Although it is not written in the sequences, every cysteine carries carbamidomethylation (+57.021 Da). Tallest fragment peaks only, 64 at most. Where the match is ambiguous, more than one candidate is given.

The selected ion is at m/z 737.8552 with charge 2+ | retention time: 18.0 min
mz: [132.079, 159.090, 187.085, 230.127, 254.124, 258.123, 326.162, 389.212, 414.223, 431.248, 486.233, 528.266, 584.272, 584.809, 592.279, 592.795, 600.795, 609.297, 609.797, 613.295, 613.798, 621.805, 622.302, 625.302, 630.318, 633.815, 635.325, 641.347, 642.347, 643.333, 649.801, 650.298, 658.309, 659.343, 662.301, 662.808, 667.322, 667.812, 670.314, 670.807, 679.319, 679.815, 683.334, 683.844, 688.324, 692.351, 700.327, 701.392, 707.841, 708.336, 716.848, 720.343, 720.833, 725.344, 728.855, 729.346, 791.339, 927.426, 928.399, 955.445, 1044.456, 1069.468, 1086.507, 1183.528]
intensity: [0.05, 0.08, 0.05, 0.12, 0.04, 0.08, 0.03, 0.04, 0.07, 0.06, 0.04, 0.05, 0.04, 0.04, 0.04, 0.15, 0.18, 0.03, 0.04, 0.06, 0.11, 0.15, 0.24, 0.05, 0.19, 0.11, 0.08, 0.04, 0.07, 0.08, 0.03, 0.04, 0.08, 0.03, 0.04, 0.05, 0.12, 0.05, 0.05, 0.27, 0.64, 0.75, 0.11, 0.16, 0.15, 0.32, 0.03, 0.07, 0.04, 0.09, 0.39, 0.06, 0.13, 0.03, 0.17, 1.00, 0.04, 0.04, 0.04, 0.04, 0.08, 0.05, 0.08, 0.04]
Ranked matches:
1) AWRNRCQNRDV	confident, 99%
Calculated mass: 1473.7008 Da | Mass error: -3.3 ppm | Share of listed intensity explained: 49% | Backbone bonds with an ion: 7 of 10 | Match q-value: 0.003 | Protein's organism: Homo sapiens | Residues whose order the peaks leave open: A1-W2, C6-N8
Interpreted peaks: imm(W) at 159.090; a2 at 230.127; b2 at 258.123; y3 at 389.212; b3 at 414.223; y4-NH3 at 486.233; b4 at 528.266; y9^2 at 609.297; y9^2 isotope at 609.797; b9^2 at 621.805; b10-H2O^2 at 670.314; b10-NH3^2 at 670.807; b10^2 at 679.319; b10^2 isotope at 679.815; p-H2O^2 at 728.855; p-NH3^2 at 729.346; y6 at 791.339; y8-NH3 at 1044.456; b8-NH3 at 1069.468; b8 at 1086.507

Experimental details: The analysed material came from Homo sapiens. Sample details: material: tear fluid; extract: endogenous peptides (10 kDa filtrate). These are peptides measured without any protease digest. Instrument used: Orbitrap Eclipse. Fragmentation used: HCD.